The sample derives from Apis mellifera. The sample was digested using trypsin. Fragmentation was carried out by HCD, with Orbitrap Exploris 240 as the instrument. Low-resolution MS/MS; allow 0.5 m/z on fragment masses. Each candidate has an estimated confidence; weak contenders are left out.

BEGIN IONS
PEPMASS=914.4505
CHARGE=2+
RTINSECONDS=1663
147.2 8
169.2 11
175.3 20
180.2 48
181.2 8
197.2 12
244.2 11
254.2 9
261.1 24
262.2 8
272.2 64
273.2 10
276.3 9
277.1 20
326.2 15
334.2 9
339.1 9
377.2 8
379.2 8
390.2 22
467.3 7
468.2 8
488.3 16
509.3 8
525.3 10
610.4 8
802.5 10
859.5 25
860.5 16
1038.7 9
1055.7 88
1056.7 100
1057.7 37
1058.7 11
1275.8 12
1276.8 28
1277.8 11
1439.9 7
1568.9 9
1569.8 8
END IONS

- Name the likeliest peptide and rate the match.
  LM(+15.99)EYGYPVGPVTQTTR
Chance of being right: 99%
Close rivals: none

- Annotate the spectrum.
  175.3,y1
261.1,b2
276.3,y2
377.2,y3
390.2,b3
488.3,y4-NH3
525.3,a4
610.4,b5
802.5,y7
859.5,y8
860.5,y8 isotope
1038.7,y10-NH3
1055.7,y10
1275.8,y12